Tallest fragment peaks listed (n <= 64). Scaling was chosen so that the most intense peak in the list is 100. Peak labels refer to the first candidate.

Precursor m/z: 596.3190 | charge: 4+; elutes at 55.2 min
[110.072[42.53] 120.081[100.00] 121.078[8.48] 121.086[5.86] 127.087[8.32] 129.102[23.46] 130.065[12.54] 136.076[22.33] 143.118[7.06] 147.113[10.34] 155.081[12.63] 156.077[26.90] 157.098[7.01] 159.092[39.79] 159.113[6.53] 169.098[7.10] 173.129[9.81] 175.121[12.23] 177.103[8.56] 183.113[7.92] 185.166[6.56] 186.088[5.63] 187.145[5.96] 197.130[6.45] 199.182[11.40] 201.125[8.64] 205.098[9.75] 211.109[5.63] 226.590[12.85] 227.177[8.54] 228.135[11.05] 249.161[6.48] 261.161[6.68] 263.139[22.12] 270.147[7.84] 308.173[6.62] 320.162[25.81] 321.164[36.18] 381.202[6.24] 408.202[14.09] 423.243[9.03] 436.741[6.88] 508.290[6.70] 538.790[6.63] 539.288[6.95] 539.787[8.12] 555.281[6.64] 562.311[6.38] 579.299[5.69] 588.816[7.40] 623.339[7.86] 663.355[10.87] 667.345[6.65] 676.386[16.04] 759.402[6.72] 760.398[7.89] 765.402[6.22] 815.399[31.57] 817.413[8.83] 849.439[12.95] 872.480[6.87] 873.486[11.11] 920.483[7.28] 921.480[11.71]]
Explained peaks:
* 156.077 = y1+ +H
* 169.098 = y4+++ +HLV
* 562.311 = y5+ +G
* 663.355 = y6+ +T
* 849.439 = y7+ +W
* 920.483 = y8+ +A
* 228.135 = b2+ +LN
* 308.173 = b5++ +HHL
* 759.402 = b7+ +SG
* 872.480 = b8+ +L
* 436.741 = b8++
* 538.790 = b10++ +FG
* 211.109 = b2-NH3+
* 110.072 = imm(H)
* 120.081 = imm(F)
* 159.092 = imm(W)
* 121.086 = imm(F) M+1
* 539.288 = b10++ M+1
* 539.787 = b10++ M+2
Sequence: LNHHLSGLFGVSSLAWTGHLVH (confidence 99%)
Calculated monoisotopic mass: 2381.2393 Da | Backbone bonds with an ion: 11 of 21 | Order not shown by the fragments: L1-N2, H3-L5, S6-G7, F9-G10, V11-L14, H19-V21

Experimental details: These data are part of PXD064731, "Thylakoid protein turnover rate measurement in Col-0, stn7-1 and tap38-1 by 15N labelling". Derived from Arabidopsis thaliana. Recorded for this sample: strain: Col-0; genotype: wild type; treatment: 15N metabolic labelling. Digest: trypsin. Acquired on Orbitrap Exploris 240 with HCD.